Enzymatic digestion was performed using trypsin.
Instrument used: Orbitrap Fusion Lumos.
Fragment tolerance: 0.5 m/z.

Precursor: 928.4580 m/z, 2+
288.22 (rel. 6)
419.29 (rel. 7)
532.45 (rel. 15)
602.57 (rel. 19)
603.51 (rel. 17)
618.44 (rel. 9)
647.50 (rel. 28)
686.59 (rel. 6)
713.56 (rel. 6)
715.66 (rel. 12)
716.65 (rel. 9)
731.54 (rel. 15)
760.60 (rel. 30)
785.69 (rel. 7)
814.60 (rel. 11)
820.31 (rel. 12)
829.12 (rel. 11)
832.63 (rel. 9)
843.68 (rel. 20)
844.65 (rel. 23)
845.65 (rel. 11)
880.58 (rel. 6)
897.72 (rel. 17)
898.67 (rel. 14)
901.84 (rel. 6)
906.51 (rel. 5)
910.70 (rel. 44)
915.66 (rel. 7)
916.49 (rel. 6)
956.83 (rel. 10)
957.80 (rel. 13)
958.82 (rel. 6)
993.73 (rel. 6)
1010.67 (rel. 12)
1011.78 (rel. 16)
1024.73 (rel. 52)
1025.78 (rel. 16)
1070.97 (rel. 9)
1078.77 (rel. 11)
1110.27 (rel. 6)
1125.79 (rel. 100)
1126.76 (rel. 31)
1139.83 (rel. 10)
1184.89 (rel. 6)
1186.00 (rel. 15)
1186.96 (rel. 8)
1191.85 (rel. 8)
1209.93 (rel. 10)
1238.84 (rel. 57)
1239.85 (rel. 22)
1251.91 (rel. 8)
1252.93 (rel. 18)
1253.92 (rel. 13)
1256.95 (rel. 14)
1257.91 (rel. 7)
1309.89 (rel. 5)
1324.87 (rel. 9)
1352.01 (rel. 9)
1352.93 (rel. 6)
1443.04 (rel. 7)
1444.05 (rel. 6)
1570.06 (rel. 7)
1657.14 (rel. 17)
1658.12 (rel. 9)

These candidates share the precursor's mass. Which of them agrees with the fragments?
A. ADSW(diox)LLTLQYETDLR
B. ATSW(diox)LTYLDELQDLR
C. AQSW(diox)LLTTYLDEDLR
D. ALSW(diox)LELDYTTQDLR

Pick C, AQSW(diox)LLTTYLDEDLR. b and y ions that find a matching peak: 3 for A, 1 for B, 17 for C and 5 for D.

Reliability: good, 90%
Fragment annotation: y4+ (532.45), b5+ (618.44), y5+ (647.50), b6-H2O+ (713.56), b6+ (731.54), y6+ (760.60), y12++ (785.69), b7-H2O+ (814.60), y13-H2O++ (820.31), y13++ (829.12), b7+ (832.63), y7-NH3+ (906.51), b8-H2O+ (915.66), y8+ (1024.73), y8+ iso1 (1025.78), b9-H2O+ (1078.77), y9+ (1125.79), y9+ iso1 (1126.76), b10-H2O+ (1191.85), b10+ (1209.93), y10+ (1238.84), y10+ iso1 (1239.85), b11+ (1324.87), y11+ (1352.01), y11+ iso1 (1352.93), y12+ (1570.06), y13+ (1657.14), y13+ iso1 (1658.12)